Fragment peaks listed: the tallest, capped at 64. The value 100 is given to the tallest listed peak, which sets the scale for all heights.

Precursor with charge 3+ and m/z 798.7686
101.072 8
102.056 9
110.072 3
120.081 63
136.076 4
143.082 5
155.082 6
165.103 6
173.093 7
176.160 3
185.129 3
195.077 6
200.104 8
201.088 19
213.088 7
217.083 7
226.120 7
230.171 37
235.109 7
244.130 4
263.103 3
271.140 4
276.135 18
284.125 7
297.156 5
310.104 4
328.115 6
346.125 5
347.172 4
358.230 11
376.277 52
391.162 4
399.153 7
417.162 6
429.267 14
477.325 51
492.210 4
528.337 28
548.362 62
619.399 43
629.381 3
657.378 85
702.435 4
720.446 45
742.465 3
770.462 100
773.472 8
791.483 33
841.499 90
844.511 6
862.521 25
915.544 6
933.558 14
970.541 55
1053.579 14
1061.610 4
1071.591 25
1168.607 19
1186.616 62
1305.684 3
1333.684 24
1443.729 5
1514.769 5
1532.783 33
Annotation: y1 (376.277), y2 (477.325), y3 (548.362), y4 (619.399), y5 (720.446), y6 (791.483), y7 (862.521), y8 (933.558), y9 (1061.610), b1 (358.230), b2 (429.267), b3 (528.337), b4 (657.378), b5 (770.462), b6 (841.499), b7 (970.541), b8 (1071.591), b9 (1186.616), b10 (1333.684), b12 (1532.783), y5-H2O (702.435), y6-H2O (773.472), y7-H2O (844.511), y8-H2O (915.544), b8-H2O (1053.579), b9-H2O (1168.607), b11-H2O (1443.729), b12-H2O (1514.769), a4 (629.381), a5 (742.465), a10 (1305.684), int(AA) (143.082), int(AT-H2O) (155.082), int(AT) (173.093), int(IA) (185.129), int(QA) (200.104), int(AE) (201.088), int(TN[+0.9840]) (217.083), int(AAT-H2O) (226.120), int(N[+0.9840]F-CO) (235.109), int(AAT) (244.130), int(N[+0.9840]F) (263.103), int(QAA) (271.140), int(FQ) (276.135), int(ETN[+0.9840]-H2O) (328.115), int(ETN[+0.9840]) (346.125), int(FQA) (347.172), int(N[+0.9840]FQ) (391.162), int(AETN[+0.9840]) (417.162), int(TN[+0.9840]FQ) (492.210), immonium Q (101.072), immonium E (102.056), immonium F (120.081), tag ion (230.171)
Proposed sequence: [+229.1629]-QAVEIAETN[+0.9840]FQAAATAATK[+229.1629]
Confidence: almost certain, 99%
Share of listed intensity explained: 96% | Bond coverage: 18 of 18 | Protein: Phasin (phaP1, Q0KBV4) | Protein's organism: Cupriavidus necator | Neutral mass: 2393.284 Da | Order not shown by the fragments: none

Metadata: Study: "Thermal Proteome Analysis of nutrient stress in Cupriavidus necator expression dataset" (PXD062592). Origin (species): Cupriavidus necator H16. Experimental condition: strain: H16; material: cells. Protease: trypsin. MS used: Q Exactive. Processing: isotope clusters collapsed and converted to charge 1; other peaks left as measured.